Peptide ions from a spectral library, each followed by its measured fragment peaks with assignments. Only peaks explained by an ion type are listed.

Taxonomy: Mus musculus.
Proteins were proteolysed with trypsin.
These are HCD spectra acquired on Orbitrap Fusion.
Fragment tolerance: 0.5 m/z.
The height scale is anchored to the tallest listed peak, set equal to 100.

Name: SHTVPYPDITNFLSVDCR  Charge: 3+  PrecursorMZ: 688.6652
136.0 84 immonium Y
213.1 91 b4++
278.1 61 y2
326.2 49 b3
407.2 44 b4-H2O
425.2 38 b4
504.3 30 b5-H2O
505.8 49 b9++
579.3 100 y5
685.3 56 b6
839.5 83 y7
897.5 59 b8
953.5 37 y8
1010.5 29 b9
1054.6 26 y9
1225.6 14 b11
1372.6 8 b12
1555.9 5 b14-NH3
Estimated probability: 99%

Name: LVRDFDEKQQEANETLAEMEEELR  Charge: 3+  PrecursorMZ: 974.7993
175.1 22 y1
185.1 20 a2 or b3++
288.2 17 y2
369.2 16 b3
417.3 11 y3
468.2 16 y7++
484.3 16 b4
630.5 18 b10++
675.5 16 y5
730.6 21 b12++
746.5 31 b6
875.6 36 b7
935.5 47 y7
1006.6 45 y8
1024.5 69 y17++
1089.2 35 y18++
1119.6 29 y9
1220.3 100 y20++
1463.7 12 y12
1534.7 14 y13
1535.7 10 y13 isotope
Estimated probability: 99%

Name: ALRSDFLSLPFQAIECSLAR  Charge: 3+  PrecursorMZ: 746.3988
402.3 23 b7++
446.1 31 y4
549.4 27 y5
551.3 18 b10++
617.9 61 y11++
624.6 29 b11++
665.4 24 y12-H2O++
678.2 32 y6
690.3 24 b6
791.5 53 y7
862.5 72 y8
872.4 35 b8-H2O
890.4 37 b8
990.4 30 y9
1003.6 100 b9
1004.6 44 b9 isotope
1137.6 21 y10
1217.7 12 y11-NH3
1234.6 28 y11
1375.7 7 b12
Estimated probability: 99%